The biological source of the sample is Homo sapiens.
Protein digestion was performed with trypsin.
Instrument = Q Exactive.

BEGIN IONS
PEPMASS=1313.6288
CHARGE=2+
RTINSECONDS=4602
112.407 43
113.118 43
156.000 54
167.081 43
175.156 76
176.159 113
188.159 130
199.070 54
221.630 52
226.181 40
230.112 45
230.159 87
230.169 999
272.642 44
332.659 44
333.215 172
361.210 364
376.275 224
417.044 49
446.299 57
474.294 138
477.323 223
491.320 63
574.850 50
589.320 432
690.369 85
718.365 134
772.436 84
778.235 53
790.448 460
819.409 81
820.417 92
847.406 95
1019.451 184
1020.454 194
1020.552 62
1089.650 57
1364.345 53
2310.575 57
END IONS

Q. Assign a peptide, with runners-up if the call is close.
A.
- (tmt)-MLDEEGDTQTEETQPSETK(tmt)	firm

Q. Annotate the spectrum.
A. 376.275 = y1+, 477.323 = y2+, 790.448 = y5+, 361.210 = b1+, 474.294 = b2+, 589.320 = b3+, 718.365 = b4+, 847.406 = b5+, 1019.451 = b7+, 772.436 = y5-H2O+, 333.215 = a1+, 446.299 = a2+, 690.369 = a4+, 819.409 = a5+, 230.112 = int(TQ), 230.169 = tag ion, 1020.454 = b7+ iso1

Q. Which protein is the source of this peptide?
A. Eukaryotic translation initiation factor 2 subunit 2 (EIF2S2, P20042), residues 24 to 42.

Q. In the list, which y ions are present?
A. y1, y2 and y5.

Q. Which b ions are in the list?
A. b1, b2, b3, b4, b5 and b7.